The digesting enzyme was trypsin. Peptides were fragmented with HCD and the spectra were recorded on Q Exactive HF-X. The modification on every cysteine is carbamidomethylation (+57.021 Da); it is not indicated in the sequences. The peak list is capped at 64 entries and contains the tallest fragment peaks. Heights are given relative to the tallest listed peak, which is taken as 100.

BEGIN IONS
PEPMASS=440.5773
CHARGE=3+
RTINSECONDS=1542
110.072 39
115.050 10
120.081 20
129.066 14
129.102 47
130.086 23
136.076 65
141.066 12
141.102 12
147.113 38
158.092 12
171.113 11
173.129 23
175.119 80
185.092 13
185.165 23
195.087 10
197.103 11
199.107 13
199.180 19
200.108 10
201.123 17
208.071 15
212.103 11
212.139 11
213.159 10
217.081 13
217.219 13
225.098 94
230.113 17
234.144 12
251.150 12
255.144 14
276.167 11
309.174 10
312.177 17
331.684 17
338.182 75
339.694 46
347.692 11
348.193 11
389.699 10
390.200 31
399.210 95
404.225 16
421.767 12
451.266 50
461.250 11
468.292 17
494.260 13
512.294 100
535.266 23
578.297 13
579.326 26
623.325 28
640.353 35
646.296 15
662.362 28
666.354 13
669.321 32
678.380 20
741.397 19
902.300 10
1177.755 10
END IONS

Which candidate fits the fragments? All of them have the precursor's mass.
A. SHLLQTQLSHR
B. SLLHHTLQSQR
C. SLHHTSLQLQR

Final answer: A, SHLLQTQLSHR. Ion types: b and y; matched: 11 for A, 3 for B and 3 for C.

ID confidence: very strong, 99%
Assigned peaks: 110.072: Imm-H, 158.092: y(1)-NH3, 173.129: internal-LS-CO, 175.119: y(1), 197.103: a(2), 200.108: y(3)++, 201.123: internal-LS, 212.103: internal-QT-H2O, 225.098: b(2), 230.113: internal-QT, 251.150: internal-HL, 312.177: y(2), 331.684: b(6)-H2O++, 338.182: b(3), 399.210: y(3), 451.266: b(4), 512.294: y(4), 579.326: b(5), 623.325: y(5)-NH3, 640.353: y(5), 662.362: b(6)-H2O, 741.397: y(6)